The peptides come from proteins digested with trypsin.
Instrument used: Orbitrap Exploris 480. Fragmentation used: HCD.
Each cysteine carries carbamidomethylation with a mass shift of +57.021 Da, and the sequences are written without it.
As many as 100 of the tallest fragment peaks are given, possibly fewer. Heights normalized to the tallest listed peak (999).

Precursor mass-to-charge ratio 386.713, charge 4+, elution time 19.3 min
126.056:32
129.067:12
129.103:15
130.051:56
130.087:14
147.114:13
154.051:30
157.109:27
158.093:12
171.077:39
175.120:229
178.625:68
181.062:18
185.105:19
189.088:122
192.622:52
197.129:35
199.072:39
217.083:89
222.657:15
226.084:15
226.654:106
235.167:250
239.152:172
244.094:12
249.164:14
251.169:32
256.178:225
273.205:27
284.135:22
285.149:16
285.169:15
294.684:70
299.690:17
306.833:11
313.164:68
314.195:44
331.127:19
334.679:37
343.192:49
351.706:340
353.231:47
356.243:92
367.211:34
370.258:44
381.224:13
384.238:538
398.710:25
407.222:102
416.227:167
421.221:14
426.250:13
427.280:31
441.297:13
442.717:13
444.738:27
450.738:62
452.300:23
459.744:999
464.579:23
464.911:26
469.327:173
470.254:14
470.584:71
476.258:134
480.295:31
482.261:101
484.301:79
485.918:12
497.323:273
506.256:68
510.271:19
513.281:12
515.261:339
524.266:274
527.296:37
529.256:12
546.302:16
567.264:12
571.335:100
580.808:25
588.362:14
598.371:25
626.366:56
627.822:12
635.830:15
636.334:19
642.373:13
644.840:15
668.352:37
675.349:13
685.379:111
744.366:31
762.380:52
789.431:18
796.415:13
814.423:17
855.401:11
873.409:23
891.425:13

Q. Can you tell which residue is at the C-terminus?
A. Arginine, R.

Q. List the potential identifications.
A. VRQLESENSGLRR
P(correct): 0.99
Competing matches: none found

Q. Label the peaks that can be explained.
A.
157.109,y1-H2O
158.093,y1-NH3
175.120,y1
189.088,ES-CO internal
192.622,b3^2+
199.072,ES-H2O internal
217.083,ES internal
222.657,y3^2+
226.084,EN-H2O internal
239.152,b2-NH3
244.094,EN internal
249.164,b4^2+
251.169,y4^2+
256.178,b2
285.169,RQ internal
294.684,y5^2+
306.833,y8^3+
314.195,y2-NH3
331.127,SEN internal
343.192,y6-NH3^2+
351.706,y6^2+
356.243,a3
367.211,b3-NH3
384.238,b3
407.222,y7-H2O^2+
416.227,y7^2+
427.280,y3-NH3
450.738,y8-H2O^2+
459.744,y8^2+
469.327,a4
480.295,b4-NH3
482.261,y12^3+
484.301,y4-NH3
497.323,b4
515.261,y9-H2O^2+
524.266,y9^2+
527.296,RQLE internal
571.335,y5-NH3
580.808,y10^2+
588.362,y5
598.371,a5
626.366,b5
635.830,y11-H2O^2+
636.334,y11-H2O^2+ isotope
644.840,y11^2+
685.379,y6-NH3
814.423,y7-NH3

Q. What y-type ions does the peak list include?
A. y1, y3, y4, y5, y6, y7, y8, y9, y10, y11 and y12.

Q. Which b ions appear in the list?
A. b2, b3, b4 and b5.

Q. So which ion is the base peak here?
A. m/z 459.744 represents y8^2+, namely the last 8 residues (SENSGLRR), charge 2+.